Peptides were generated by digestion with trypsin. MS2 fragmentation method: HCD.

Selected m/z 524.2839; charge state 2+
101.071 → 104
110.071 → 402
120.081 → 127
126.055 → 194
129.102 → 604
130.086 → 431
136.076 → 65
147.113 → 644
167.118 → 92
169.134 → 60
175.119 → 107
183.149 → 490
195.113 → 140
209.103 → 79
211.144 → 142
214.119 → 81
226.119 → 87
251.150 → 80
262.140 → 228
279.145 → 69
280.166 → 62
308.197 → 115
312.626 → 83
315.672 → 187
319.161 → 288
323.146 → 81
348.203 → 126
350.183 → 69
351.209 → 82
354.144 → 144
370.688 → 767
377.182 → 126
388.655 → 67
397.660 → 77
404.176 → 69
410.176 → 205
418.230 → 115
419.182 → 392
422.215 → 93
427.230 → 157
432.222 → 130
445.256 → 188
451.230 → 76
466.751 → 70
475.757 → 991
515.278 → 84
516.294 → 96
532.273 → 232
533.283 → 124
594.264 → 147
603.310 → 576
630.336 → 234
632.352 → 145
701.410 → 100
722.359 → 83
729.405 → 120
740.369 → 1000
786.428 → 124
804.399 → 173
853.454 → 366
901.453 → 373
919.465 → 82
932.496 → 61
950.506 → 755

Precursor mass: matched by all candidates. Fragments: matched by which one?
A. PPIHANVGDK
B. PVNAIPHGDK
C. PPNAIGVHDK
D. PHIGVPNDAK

The answer is A. The b and y ions that match come to 22 for A, 9 for B, 10 for C and 6 for D.

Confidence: very strong, 99%
Peak annotations: y7+ (740.369), y9++ (475.757), y7++ (370.688), y9+ (950.506), y1+ (147.113), y1-H2O+ (129.102), y6+ (603.310), internal PI-CO (183.149), y1-NH3+ (130.086), immonium H (110.071), b9+ (901.453), y8+ (853.454), y3+ (319.161), b6+ (630.336), y5+ (532.273), y2+ (262.140), b4+ (445.256), b6++ (315.672), y8++ (427.230), internal PIHANV (632.352), internal PI (211.144), b2+ (195.113), internal PIH (348.203), b8+ (786.428), internal PIHAN (533.283), b7+ (729.405), b3+ (308.197), y4+ (418.230), a7+ (701.410), b5+ (516.294), internal HANV (422.215), a2+ (167.118), precursor-H2O++ (515.278), y7-H2O+ (722.359), internal HAN (323.146), internal NV (214.119), internal IH (251.150), internal HA (209.103), b9++ (451.230), y9-H2O++ (466.751), y9-H2O+ (932.496)